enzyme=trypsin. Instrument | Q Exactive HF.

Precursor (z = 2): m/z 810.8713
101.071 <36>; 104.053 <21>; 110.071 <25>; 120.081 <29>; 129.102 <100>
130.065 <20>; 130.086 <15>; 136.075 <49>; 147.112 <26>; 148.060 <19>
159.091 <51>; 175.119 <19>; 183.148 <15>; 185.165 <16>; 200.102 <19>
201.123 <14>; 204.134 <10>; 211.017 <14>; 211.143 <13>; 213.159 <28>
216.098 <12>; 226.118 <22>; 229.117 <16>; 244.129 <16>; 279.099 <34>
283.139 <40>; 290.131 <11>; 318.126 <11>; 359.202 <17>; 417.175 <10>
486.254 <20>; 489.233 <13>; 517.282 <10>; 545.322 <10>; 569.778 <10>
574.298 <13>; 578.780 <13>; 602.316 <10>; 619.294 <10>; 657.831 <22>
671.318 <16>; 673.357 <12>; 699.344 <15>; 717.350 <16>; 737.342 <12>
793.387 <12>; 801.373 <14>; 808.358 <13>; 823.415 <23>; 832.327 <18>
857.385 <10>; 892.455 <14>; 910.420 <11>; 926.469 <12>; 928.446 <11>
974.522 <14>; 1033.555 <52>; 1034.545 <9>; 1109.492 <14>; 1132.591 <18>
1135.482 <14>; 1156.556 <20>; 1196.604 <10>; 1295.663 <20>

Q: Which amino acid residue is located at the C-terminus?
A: It is glutamate (E).

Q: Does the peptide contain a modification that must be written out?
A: Negative.

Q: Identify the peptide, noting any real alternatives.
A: IDKEGVFHTEWME (confidence 99%)

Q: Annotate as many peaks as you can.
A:
148.060 y1
279.099 y2
832.327 y6
1135.482 y9
229.117 b2
486.254 b4
926.469 b8
1156.556 b10
578.780 b10^2
737.342 b12^2
569.778 b10-18^2
201.123 a2
417.175 TEW internal
104.053 immonium M
110.071 immonium H
120.081 immonium F
159.091 immonium W

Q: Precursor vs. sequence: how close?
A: The computed m/z is 810.8718; the error is therefore -0.6 ppm.